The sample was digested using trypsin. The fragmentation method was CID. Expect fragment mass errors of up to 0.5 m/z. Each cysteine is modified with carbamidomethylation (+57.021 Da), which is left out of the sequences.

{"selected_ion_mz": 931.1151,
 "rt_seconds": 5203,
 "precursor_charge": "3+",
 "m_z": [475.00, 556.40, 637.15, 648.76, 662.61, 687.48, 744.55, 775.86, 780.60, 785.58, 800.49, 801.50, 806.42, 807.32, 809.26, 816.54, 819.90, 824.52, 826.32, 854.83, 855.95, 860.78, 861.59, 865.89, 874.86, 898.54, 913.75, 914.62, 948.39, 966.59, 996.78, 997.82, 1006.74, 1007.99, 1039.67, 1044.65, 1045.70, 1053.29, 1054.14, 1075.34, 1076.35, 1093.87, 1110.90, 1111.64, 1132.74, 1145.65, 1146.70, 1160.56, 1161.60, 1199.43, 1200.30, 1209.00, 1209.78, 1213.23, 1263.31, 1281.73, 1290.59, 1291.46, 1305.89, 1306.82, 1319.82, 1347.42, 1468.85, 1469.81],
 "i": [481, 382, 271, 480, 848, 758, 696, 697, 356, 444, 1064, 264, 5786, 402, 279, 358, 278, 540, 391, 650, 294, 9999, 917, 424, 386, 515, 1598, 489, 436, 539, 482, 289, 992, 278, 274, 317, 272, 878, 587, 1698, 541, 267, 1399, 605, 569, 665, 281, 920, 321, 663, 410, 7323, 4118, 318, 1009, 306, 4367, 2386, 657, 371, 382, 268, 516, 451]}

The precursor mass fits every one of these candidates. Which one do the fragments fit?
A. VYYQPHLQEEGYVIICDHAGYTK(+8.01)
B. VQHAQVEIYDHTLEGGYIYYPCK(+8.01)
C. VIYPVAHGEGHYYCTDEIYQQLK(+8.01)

The answer is C.

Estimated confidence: confident, 99%
Fragment annotation: 662.61 -> b12^2+; 687.48 -> y5; 780.60 -> b7; 800.49 -> y6; 801.50 -> y6 M+1; 806.42 -> y20^3+; 816.54 -> y12^2+; 860.78 -> y21^3+; 913.75 -> y14^2+; 966.59 -> b9; 1006.74 -> y16^2+; 1044.65 -> y8; 1053.29 -> b18^2+; 1075.34 -> y17^2+; 1110.90 -> y18^2+; 1145.65 -> y9; 1146.70 -> y9 M+1; 1209.00 -> y20^2+; 1290.59 -> y21^2+